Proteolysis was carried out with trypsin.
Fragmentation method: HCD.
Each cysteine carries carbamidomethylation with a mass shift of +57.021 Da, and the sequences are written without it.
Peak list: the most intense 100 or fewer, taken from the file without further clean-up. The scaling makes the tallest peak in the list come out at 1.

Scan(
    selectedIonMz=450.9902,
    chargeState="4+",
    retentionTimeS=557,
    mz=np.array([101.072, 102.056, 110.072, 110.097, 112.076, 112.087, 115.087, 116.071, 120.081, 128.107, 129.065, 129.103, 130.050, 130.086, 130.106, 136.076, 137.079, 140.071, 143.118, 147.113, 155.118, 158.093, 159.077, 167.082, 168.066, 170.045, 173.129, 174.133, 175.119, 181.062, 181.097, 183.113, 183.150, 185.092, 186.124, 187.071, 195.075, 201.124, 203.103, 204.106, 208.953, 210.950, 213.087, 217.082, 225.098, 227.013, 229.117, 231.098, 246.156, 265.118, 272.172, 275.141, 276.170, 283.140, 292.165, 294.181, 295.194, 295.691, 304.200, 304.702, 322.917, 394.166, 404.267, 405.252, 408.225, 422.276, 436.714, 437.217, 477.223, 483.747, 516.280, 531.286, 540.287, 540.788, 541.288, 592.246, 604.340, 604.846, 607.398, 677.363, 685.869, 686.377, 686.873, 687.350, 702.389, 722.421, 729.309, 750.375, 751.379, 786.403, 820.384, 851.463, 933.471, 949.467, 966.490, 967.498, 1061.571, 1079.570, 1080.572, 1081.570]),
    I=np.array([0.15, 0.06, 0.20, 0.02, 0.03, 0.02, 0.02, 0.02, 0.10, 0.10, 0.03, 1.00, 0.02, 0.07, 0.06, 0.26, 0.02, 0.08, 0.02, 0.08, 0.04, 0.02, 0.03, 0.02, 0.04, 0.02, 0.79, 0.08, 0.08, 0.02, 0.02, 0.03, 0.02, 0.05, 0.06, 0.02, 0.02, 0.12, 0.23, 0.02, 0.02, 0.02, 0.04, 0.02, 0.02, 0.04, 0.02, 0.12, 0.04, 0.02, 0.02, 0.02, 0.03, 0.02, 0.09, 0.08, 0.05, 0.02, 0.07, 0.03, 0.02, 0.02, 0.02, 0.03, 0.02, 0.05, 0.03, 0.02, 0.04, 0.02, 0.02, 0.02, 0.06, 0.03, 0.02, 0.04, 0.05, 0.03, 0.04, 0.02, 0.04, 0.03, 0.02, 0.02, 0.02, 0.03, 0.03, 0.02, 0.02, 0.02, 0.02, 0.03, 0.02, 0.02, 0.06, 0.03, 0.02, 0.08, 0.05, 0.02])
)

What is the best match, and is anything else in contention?
TVTEYKIDEDGKKFK
Confidence in the match: high, 99%

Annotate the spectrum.
147.113 y1 +K | 294.181 y2 +F | 422.276 y3 +K | 607.398 y5 +GK | 304.200 y5++ | 722.421 y6 +D | 851.463 y7 +E | 966.490 y8 +D | 483.747 y8++ | 1079.570 y9 +I | 540.287 y9++ | 604.340 y10++ +K | 685.869 y11++ +Y | 201.124 b2 +TV | 129.103 y1-H2O | 130.086 y1-NH3 | 276.170 y2-H2O | 404.267 y3-H2O | 405.252 y3-NH3 | 949.467 y8-NH3 | 1061.571 y9-H2O | 531.286 y9-H2O++ | 677.363 y11-NH3++ | 183.113 b2-H2O | 173.129 a2 | 102.056 immonium E | 120.081 immonium F | 136.076 immonium Y | 130.106 y1-H2O isotope | 137.079 immonium Y isotope | 174.133 a2 isotope | 304.702 y5++ isotope | 540.788 y9++ isotope | 541.288 y9++ 2nd isotope | 604.846 y10++ isotope | 967.498 y8 isotope | 1080.572 y9 isotope | 1081.570 y9 2nd isotope